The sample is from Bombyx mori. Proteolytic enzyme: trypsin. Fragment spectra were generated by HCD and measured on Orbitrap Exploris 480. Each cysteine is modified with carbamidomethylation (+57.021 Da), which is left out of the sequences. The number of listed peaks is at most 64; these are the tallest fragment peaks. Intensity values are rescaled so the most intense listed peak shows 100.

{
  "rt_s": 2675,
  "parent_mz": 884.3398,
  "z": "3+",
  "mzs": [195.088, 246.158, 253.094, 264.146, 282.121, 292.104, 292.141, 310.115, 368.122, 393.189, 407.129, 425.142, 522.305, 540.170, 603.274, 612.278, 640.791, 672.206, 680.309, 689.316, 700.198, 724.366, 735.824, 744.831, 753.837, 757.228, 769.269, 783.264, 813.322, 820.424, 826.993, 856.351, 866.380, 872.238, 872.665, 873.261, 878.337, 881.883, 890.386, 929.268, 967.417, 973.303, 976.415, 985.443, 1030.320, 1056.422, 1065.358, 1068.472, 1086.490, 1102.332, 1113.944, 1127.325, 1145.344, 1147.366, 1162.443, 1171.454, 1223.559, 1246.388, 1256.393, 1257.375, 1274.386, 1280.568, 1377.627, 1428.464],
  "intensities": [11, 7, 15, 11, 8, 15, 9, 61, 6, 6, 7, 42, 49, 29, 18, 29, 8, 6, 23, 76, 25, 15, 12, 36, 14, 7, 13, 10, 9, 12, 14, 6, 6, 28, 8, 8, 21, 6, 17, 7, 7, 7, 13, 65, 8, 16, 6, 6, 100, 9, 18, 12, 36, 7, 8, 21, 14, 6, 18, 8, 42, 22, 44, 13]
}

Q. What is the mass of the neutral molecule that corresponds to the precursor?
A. Take the m/z, subtract 1.00728, multiply what remains by 3, and you get 2649.998 Da.

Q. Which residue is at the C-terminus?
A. It is arginine (R).

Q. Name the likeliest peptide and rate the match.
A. DGHDDCGDGTDEPGHTTCSDYLAR
Confidence: confident, 99%

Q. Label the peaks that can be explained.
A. 195.088 internal GH, 246.158 y2, 253.094 internal HD, 282.121 a3, 292.104 b3-H2O, 292.141 internal PGH, 310.115 b3, 368.122 internal HDD, 393.189 internal PGHT, 407.129 b4-H2O, 425.142 b4, 522.305 y4, 540.170 b5, 603.274 y10-H2O^2, 612.278 y10^2, 640.791 y11^2, 672.206 a6, 680.309 y12-H2O^2, 689.316 y12^2, 700.198 b6, 724.366 y6, 744.831 y13-H2O^2, 753.837 y13^2, 757.228 b7, 783.264 b15^2, 826.993 y22^3, 866.380 y7-H2O, 878.337 precursor-H2O^3, 890.386 y16^2, 929.268 b9, 976.415 y18^2, 985.443 y8, 1030.320 b10, 1056.422 y19^2, 1065.358 b20^2, 1068.472 y9-H2O, 1086.490 y9, 1113.944 y20^2, 1127.325 b11-H2O, 1145.344 b11, 1162.443 y21-H2O^2, 1171.454 y21^2, 1223.559 y10, 1246.388 a12, 1274.386 b12, 1280.568 y11, 1377.627 y12, 1428.464 b14